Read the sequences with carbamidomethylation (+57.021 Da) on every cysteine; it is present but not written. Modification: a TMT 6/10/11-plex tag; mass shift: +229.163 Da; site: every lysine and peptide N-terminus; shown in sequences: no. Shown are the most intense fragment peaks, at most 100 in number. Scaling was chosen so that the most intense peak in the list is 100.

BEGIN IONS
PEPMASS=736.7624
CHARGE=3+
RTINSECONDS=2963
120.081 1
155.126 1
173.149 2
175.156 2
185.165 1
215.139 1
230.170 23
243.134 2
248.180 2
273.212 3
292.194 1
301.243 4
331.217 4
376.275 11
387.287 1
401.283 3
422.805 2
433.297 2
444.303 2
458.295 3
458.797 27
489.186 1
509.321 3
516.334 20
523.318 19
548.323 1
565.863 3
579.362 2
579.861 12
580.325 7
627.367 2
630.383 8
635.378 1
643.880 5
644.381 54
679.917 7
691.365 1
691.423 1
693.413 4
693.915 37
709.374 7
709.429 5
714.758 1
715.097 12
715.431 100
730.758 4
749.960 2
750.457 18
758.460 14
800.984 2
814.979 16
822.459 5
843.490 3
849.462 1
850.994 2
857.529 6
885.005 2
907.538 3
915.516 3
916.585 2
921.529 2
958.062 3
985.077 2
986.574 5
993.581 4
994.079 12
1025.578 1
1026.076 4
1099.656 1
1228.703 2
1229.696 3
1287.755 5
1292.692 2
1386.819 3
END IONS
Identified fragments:
m/z 376.28: y1
m/z 709.37: y4
m/z 822.46: y5
m/z 921.53: y6
m/z 1292.69: y9
m/z 331.22: b1
m/z 444.30: b2
m/z 401.28: b3++
m/z 916.59: b4
m/z 458.80: b4++
m/z 579.86: b6++
m/z 1287.76: b7
m/z 644.38: b7++
m/z 1386.82: b8
m/z 693.92: b8++
m/z 750.46: b9++
m/z 814.98: b10++
m/z 843.49: b11++
m/z 516.33: y3-CH4SO
m/z 691.37: y4-H2O
m/z 758.46: y5-CH4SO
m/z 857.53: y6-CH4SO
m/z 986.57: y7-CH4SO
m/z 1099.66: y8-CH4SO
m/z 1228.70: y9-CH4SO
m/z 635.38: b7-H2O++
m/z 715.43: p-CH4SO+++
m/z 730.76: p-H2O+++
m/z 215.14: internal EL-CO
m/z 243.13: internal EL
m/z 230.17: cleaved tag
m/z 1229.70: y9-CH4SO 13C
Candidate sequences:
1) TLKDELEVIEGM[Oxidation]K (99%)
Chemical formula: C89[13C]12H173N18[15N]3O30S
Monoisotopic mass: 2207.2692 Da
Error: -1.7 ppm
Bond coverage: 11 of 12
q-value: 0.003
Protein: Heat shock protein 60 (HSP60, A0A0H4ADE0)
Location: 205-217
Order not shown by the fragments: E5-L6

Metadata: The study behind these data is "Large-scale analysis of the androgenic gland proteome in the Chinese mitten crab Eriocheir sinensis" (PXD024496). Sample from Eriocheir sinensis. Recorded for this sample: material: androgenic gland. enzyme=trypsin. Instrument and fragmentation method: Q Exactive HF, HCD.